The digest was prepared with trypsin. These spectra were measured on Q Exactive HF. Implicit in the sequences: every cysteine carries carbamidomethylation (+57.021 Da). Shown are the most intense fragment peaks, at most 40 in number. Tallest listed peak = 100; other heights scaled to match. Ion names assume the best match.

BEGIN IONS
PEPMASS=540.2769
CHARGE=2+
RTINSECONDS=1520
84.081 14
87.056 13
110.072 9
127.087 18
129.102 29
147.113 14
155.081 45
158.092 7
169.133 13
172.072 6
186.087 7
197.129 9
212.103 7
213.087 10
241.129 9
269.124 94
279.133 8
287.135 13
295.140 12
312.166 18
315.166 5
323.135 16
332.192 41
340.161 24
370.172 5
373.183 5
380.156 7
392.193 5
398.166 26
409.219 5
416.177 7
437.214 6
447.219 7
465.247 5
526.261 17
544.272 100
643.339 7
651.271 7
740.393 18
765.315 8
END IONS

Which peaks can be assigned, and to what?
147.113 = y1 +K, 332.192 = y3 +GQ, 447.219 = y4 +D, 544.272 = y5 +P, 643.339 = y6 +V, 740.393 = y7 +P, 155.081 = b2 +PG, 269.124 = b3 +N, 340.161 = b4 +A, 437.214 = b5 +P, 129.102 = y1-H2O, 315.166 = y3-NH3, 526.261 = y5-H2O, 323.135 = b4-NH3, 127.087 = a2, 241.129 = a3, 312.166 = a4, 409.219 = a5, 158.092 = internal NA-CO, 169.133 = internal PV-CO, 172.072 = internal GN, 186.087 = internal NA, 197.129 = internal PV, 213.087 = internal PD, 398.166 = internal PDGQ, 84.081 = imm K-NH3, 87.056 = imm N

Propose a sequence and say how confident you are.
PGNAPVPDGQK (99%)

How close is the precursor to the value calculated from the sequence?
The calculated m/z comes out at 540.2776, for an error of -1.4 ppm.